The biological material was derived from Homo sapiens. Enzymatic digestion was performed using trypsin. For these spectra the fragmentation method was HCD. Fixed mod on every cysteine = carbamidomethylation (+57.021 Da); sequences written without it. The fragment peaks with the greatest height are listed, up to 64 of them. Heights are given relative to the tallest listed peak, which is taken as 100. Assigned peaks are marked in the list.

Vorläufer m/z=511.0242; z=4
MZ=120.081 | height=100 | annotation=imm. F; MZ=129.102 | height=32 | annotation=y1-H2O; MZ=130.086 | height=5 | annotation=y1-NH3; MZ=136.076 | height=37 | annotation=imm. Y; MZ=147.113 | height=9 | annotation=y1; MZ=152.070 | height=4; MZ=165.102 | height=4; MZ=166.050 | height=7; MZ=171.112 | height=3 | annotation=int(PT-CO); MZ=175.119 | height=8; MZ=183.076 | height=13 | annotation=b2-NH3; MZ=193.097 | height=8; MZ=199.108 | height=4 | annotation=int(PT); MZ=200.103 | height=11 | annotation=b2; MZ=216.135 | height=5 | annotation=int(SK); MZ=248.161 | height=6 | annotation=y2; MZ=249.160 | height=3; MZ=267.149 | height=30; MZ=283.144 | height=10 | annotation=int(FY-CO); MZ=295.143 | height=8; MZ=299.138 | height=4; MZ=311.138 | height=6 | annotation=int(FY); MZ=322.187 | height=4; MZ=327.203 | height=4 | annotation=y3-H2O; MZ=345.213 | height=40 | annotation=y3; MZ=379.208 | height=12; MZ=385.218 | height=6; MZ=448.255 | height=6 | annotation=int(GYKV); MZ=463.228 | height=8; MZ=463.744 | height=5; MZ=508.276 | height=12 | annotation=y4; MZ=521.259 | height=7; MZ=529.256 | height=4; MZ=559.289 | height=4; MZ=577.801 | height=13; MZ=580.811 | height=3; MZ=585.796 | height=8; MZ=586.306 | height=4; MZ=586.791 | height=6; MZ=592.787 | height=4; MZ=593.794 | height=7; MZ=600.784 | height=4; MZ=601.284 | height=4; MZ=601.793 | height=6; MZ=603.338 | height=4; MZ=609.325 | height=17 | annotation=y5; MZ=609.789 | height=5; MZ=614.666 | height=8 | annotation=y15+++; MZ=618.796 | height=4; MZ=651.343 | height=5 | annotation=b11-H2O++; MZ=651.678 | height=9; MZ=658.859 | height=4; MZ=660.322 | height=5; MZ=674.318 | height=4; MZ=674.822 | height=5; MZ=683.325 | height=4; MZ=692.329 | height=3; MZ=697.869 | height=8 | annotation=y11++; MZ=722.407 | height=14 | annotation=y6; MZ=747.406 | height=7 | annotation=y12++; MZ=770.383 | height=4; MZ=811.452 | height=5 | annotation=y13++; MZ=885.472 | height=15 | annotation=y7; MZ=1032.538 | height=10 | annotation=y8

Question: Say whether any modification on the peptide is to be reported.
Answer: No, none.

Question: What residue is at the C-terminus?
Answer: It is lysine (K).

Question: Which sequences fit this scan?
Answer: AQGYKVFSKFYLTYPTK (99%)

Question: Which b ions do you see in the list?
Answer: b2.

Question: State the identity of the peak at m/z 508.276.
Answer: Peak m/z 508.276 -> y4: the last 4 residues (YPTK), charge 1+.

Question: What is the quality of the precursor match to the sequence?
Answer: Theory gives m/z 511.0253; the error is then -2.1 ppm.

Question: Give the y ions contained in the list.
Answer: y1, y2, y3, y4, y5, y6, y7, y8, y11, y12, y13 and y15.